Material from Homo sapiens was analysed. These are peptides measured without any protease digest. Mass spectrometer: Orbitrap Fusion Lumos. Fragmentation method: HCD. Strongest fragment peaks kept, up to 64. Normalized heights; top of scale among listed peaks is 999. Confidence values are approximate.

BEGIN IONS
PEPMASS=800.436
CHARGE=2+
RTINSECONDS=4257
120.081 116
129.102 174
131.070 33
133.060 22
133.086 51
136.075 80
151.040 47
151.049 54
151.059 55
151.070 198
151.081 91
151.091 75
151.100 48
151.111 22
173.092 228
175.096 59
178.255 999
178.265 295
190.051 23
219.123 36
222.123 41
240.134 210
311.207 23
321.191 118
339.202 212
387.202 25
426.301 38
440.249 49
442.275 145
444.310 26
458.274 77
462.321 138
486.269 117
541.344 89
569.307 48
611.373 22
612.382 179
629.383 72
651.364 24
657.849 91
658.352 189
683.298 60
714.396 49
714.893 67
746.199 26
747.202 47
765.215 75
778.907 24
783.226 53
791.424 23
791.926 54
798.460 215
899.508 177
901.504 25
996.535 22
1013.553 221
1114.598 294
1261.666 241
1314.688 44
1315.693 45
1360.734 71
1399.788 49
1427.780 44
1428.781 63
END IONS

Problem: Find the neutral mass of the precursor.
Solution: Subtract 1.00728 from the m/z and multiply the result by 2: 1598.857 Da.

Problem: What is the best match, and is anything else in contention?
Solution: [Gln->pyro-Glu]-QKVFTNTWAVRIPG
Certainty: 0.99
Next best: -

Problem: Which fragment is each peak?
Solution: 173.092 (y2); 442.275 (y4); 541.344 (y5); 612.382 (y6); 798.460 (y7); 899.508 (y8); 1013.553 (y9); 1114.598 (y10); 1261.666 (y11); 1360.734 (y12); 240.134 (b2); 339.202 (b3); 486.269 (b4); 1314.688 (b11); 657.849 (b11(2+)); 1427.780 (b12); 714.396 (b12(2+)); 222.123 (b2-H2O); 321.191 (b3-H2O); 569.307 (b5-H2O); 311.207 (a3); 458.274 (a4); 1399.788 (a12); 791.424 (p-H2O(2+)); 791.926 (p-NH3(2+)); 120.081 (F immonium); 714.893 (b12(2+) M+1); 1315.693 (b11 M+1); 1428.781 (b12 M+1)

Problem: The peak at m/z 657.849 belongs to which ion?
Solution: m/z 657.849 represents b11(2+), namely the first 11 residues (QKVFTNTWAVR), charge 2+.

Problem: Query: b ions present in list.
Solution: b2, b3, b4, b11 and b12.